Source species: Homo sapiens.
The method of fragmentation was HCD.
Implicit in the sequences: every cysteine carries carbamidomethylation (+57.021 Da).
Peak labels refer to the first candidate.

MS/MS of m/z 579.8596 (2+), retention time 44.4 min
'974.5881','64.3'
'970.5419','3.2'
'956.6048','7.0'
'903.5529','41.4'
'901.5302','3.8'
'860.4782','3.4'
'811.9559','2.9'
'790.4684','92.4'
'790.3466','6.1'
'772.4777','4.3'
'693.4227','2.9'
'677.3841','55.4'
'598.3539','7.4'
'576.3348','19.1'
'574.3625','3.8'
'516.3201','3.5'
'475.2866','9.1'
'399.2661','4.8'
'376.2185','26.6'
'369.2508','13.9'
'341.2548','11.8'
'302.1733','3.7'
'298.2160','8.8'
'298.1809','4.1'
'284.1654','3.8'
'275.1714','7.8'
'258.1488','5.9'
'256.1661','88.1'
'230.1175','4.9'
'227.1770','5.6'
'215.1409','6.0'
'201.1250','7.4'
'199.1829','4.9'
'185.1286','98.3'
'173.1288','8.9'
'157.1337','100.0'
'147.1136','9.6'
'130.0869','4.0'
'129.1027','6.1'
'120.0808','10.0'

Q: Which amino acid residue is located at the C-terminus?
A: K, lysine.

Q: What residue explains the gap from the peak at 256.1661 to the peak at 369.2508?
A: It works out to 113.0847, which fits leucine or isoleucine (L/I) (residue mass 113.0841).

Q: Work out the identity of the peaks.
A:
- y1, 147.11
- y2, 275.17
- y3, 376.22
- y4, 475.29
- y5, 576.33
- y6, 677.38
- y7, 790.47
- y8, 903.55
- y9, 974.59
- b2, 185.13
- b3, 256.17
- b4, 369.25
- y1-18, 129.10
- y1-17, 130.09
- y2-17, 258.15
- a2, 157.13
- a4, 341.25
- internal TV-28, 173.13
- internal IL-28, 199.18
- internal TV, 201.13
- internal LT, 215.14
- internal IL, 227.18
- internal TTV, 302.17

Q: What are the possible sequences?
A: ALAILTTVTQK, near certain, 99%